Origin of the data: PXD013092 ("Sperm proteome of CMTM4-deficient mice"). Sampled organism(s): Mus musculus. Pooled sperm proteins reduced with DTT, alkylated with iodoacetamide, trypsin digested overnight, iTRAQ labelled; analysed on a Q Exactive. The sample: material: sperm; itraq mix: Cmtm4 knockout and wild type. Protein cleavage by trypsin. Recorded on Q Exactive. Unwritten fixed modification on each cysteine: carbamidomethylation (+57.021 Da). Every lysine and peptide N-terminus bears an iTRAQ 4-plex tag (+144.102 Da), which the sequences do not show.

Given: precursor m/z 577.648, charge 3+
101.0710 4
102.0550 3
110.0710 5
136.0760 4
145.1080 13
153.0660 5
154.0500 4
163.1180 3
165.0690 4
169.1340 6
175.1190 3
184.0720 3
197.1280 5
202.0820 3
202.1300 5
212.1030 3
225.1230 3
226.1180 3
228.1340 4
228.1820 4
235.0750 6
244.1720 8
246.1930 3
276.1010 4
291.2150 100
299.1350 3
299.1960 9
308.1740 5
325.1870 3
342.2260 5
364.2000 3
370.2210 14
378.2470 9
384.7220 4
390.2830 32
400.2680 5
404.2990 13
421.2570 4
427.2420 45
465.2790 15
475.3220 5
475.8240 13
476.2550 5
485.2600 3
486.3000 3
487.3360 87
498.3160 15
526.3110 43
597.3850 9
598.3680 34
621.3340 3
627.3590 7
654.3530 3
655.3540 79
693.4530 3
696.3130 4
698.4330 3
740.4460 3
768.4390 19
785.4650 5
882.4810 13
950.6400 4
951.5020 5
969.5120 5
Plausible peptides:
  GPAGVELNSM(ox)QPVK (0.99)
Calculated monoisotopic mass: 1729.9276 Da
Explained intensity: 79%
Bond coverage: 11 of 13
Species: Mus musculus
Measured neutral mass: 1729.922 Da
Residues the ladder does not order: P2-A3, M10-Q11
Ions assigned: [(101.0710, "imm. Q"), (102.0550, "imm. E"), (145.1080, "intact tag"), (169.1340, "internal-PV-CO"), (184.0720, "internal-NS-H2O"), (197.1280, "internal-PV"), (202.0820, "internal-NS"), (202.1300, "b1"), (226.1180, "internal-QP"), (228.1340, "internal-LN"), (235.0750, "internal-SM(ox)"), (244.1720, "y3^2+"), (276.1010, "internal-M(ox)Q"), (291.2150, "y1"), (325.1870, "internal-QPV"), (342.2260, "a3"), (370.2210, "b3"), (390.2830, "y2"), (427.2420, "b4"), (487.3360, "y3"), (498.3160, "a5"), (526.3110, "b5"), (597.3850, "y4-H2O"), (598.3680, "y4-NH3"), (627.3590, "a6"), (655.3540, "b6"), (698.4330, "y5-CH4SO"), (740.4460, "a7"), (768.4390, "b7"), (785.4650, "y6-CH4SO"), (882.4810, "b8"), (951.5020, "b9-H2O"), (969.5120, "b9")]